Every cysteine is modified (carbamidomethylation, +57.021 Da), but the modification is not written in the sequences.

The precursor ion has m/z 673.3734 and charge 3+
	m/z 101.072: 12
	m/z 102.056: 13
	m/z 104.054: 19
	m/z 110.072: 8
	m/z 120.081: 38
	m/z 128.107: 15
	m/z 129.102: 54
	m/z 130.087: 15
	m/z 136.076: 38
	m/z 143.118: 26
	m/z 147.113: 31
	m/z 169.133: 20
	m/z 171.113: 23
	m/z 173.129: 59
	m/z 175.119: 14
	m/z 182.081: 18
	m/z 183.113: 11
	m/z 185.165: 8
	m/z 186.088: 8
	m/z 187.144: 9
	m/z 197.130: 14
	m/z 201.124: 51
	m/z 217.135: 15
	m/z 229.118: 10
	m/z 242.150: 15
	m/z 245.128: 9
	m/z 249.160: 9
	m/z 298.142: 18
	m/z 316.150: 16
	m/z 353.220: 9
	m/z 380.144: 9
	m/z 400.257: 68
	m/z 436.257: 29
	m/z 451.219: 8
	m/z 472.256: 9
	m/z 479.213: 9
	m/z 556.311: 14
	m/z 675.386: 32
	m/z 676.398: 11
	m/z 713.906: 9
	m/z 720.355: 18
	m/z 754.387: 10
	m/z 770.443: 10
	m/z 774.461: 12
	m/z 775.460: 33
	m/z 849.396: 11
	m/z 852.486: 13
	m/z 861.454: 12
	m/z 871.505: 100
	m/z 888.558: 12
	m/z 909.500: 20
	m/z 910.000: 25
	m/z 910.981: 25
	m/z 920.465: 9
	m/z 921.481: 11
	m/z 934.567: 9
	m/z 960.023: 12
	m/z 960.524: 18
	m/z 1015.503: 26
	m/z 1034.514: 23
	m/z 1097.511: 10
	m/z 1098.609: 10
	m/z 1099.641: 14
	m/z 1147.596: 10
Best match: VTDYIAEKNLPVFQPGVK
ID confidence: confident
Mods: none | Cleavages seen: 12 of 17 | Protein: Exocyst complex component 7 (EXOC7, Q9UPT5) | Position in protein: 626-643 | Stretches of unproven order: A6-K8, F13-Q14, P15-V17
Peaks accounted for:
* 147.113 = y1
* 400.257 = y4
* 675.386 = y6
* 774.461 = y7
* 871.505 = y8
* 436.257 = y8²⁺
* 713.906 = y13²⁺
* 770.443 = y14²⁺
* 909.500 = y16²⁺
* 960.023 = y17²⁺
* 201.124 = b2
* 316.150 = b3
* 479.213 = b4
* 920.465 = b8
* 1034.514 = b9
* 1147.596 = b10
* 129.102 = y1-H2O
* 130.087 = y1-NH3
* 183.113 = b2-H2O
* 298.142 = b3-H2O
* 173.129 = a2
* 451.219 = a4
* 169.133 = internal PV-CO
* 197.130 = internal PV
* 380.144 = internal TDY
* 472.256 = internal PVFQ
* 101.072 = immonium Q
* 102.056 = immonium E
* 120.081 = immonium F
* 136.076 = immonium Y
* 910.000 = y16²⁺ 13C
* 960.524 = y17²⁺ 13C

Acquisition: The material is from Homo sapiens. Recorded for this sample: strain: HCC1937; material: cells; extract: HLA class I bound peptides (immunoprecipitation); method: Q Exactive. Peptides were fragmented with HCD.